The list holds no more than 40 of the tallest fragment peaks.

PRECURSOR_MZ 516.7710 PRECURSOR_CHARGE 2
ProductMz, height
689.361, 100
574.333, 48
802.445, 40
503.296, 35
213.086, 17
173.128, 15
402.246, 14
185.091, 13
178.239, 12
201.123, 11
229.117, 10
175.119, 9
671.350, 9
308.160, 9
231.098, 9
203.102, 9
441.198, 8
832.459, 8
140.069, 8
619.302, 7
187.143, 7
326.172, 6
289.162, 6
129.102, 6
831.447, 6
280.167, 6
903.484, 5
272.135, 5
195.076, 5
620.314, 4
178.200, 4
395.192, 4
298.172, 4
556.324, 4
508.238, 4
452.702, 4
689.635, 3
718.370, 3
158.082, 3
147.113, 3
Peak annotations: y1 175.119, internal-ID-CO 201.123, a2 203.102, b2-H2O 213.086, internal-ID 229.117, b2 231.098, y2-NH3 272.135, y2 289.162, b3-H2O 326.172, y3 402.246, b4-H2O 441.198, y4 503.296, y5-H2O 556.324, y5 574.333, y6-H2O 671.350, y6 689.361, y7 802.445, y8 903.484
Sequence: ETIDATLNR - 0.99
Mods: none
Molecular formula: C42H73N13O17
Mass error: +2.6 ppm
Intensity explained: 72%
Bond coverage: 8 of 8
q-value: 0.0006
Neutral mass: 1031.527 Da
Residues the ladder does not order: none

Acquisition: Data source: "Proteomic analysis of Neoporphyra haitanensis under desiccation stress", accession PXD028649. This one is from Pyropia haitanensis. Sample details: material: thalli; treatment: hydrated (control). Peptides were produced with trypsin as the protease. Data were collected with HCD fragmentation on Orbitrap Fusion Lumos.